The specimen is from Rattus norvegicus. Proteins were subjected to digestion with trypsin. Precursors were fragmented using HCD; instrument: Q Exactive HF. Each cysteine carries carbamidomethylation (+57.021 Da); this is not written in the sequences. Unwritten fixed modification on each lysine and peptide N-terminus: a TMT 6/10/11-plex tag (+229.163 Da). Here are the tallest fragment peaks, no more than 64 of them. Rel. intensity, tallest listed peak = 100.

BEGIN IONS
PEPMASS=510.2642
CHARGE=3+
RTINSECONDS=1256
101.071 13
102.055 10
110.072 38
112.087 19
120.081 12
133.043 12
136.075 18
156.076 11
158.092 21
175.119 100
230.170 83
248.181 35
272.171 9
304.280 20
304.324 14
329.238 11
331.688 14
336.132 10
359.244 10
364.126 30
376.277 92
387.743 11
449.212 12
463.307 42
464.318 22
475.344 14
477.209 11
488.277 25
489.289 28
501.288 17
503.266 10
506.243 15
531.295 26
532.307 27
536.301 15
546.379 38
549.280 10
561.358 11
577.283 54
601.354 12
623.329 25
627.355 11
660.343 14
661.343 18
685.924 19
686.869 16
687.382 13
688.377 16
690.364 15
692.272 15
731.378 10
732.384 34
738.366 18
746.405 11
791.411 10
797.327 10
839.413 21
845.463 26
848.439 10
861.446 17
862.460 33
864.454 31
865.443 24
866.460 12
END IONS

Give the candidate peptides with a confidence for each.
EM(+15.99)AITDCSK
Chance of being right: 99%
Close rivals: none

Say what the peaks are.
immonium E 102.055, immonium C(cam) 133.043, tag ion 230.170, y1-NH3 359.244, y1 376.277, y2 463.307, y7-H2O(2+) 503.266, b2 506.243, a3 549.280, b3 577.283, y3 623.329, b4 690.364, y4 738.366, b5 791.411, y5 839.413

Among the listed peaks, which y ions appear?
y1, y2, y3, y4 and y5.